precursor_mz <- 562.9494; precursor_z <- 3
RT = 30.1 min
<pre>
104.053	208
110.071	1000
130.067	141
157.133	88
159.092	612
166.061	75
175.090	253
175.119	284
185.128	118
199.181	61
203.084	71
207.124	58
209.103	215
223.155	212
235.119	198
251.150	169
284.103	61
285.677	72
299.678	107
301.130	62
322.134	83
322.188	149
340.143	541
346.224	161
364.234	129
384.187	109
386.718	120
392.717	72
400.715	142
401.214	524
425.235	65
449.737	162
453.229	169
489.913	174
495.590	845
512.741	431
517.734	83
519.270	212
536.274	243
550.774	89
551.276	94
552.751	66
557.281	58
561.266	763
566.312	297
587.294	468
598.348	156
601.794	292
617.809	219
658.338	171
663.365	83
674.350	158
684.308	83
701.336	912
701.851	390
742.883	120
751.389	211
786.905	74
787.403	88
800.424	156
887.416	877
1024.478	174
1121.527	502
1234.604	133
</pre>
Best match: MAHILPHWNWPER (prob. 99%)
PTMs: none; Formula: C79H111N23O17S; Cleavages seen: 11 of 12; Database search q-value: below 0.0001; Precursor neutral mass: 1685.826 Da
Annotated peaks: 175.119 is y1 | 401.214 is y3 | 587.294 is y4 | 701.336 is y5 | 887.416 is y6 | 1024.478 is y7 | 512.741 is y7 2+ | 1121.527 is y8 | 561.266 is y8 2+ | 1234.604 is y9 | 617.809 is y9 2+ | 674.350 is y10 2+ | 742.883 is y11 2+ | 495.590 is y11 3+ | 519.270 is y12 3+ | 203.084 is b2 | 340.143 is b3 | 453.229 is b4 | 566.312 is b5 | 663.365 is b6 | 800.424 is b7 | 400.715 is b7 2+ | 550.774 is b9 2+ | 384.187 is y3-NH3 | 684.308 is y5-NH3 | 552.751 is y8-NH3 2+ | 322.134 is b3-H2O | 175.090 is a2 | 425.235 is a4 | 207.124 is internal PH-CO | 209.103 is internal AH | 223.155 is internal HI-CO | 235.119 is internal PH | 251.150 is internal HI | 301.130 is internal WN | 322.188 is internal AHI | 364.234 is internal HIL | 104.053 is Imm-M | 110.071 is Imm-H | 159.092 is Imm-W | 551.276 is b9 2+ isotope

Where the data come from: Organism of origin: Akkermansia muciniphila ATCC BAA-835. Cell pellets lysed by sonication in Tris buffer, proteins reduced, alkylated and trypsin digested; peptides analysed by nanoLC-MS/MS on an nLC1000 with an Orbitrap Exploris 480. Experimental condition: strain: MucT (ATCC BAA-835); material: cells; medium: basal medium; treatment: vehicle control; time: 21 h. Peptides were generated by digestion with trypsin. Spectra were recorded on Orbitrap Exploris 480 using HCD fragmentation.